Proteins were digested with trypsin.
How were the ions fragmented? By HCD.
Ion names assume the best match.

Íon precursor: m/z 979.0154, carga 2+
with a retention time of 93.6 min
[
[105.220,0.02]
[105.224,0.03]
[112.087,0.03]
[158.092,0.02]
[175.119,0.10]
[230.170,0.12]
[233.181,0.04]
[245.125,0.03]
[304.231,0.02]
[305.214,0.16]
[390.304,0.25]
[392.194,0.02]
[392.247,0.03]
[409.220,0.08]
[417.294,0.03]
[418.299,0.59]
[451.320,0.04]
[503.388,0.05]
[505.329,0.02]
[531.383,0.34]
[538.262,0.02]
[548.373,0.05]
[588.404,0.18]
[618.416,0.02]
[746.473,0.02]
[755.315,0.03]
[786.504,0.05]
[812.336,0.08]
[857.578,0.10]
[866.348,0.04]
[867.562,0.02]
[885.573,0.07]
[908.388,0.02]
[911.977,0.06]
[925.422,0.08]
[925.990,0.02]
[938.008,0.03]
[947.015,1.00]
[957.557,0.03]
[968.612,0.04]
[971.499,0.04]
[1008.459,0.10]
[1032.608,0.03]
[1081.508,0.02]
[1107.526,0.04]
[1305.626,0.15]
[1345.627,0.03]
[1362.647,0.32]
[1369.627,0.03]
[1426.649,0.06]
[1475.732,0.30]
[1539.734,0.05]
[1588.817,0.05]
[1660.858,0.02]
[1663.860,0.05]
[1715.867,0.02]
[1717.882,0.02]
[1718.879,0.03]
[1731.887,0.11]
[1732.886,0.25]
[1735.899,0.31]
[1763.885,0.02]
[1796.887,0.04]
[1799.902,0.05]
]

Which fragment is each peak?
175.119: y1
409.220: y3
538.262: y4
755.315: y6
812.336: y7
925.422: y8
1369.627: y12
1426.649: y13
1539.734: y14
418.299: b1
531.383: b2
588.404: b3
786.504: b5
885.573: b6
1032.608: b7
158.092: y1-NH3
245.125: y2-NH3
392.194: y3-NH3
908.388: y8-NH3
1008.459: y9-CH4SO
1107.526: y10-CH4SO
1305.626: y12-CH4SO
1362.647: y13-CH4SO
1475.732: y14-CH4SO
867.562: b6-H2O
968.612: b7-CH4SO
390.304: a1
503.388: a2
857.578: a6
947.015: p-CH4SO++
112.087: imm(R-NH3)
305.214: tag ion

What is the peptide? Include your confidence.
[TMTpro]-LLGPTVM[Oxidation]LGGC[Carbamidomethyl]EFSR
Estimated confidence: high

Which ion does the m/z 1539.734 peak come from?
The peak at m/z 1539.734 comes from y14, that is, the last 14 residues (LGPTVMLGGCEFSR), charge 1+.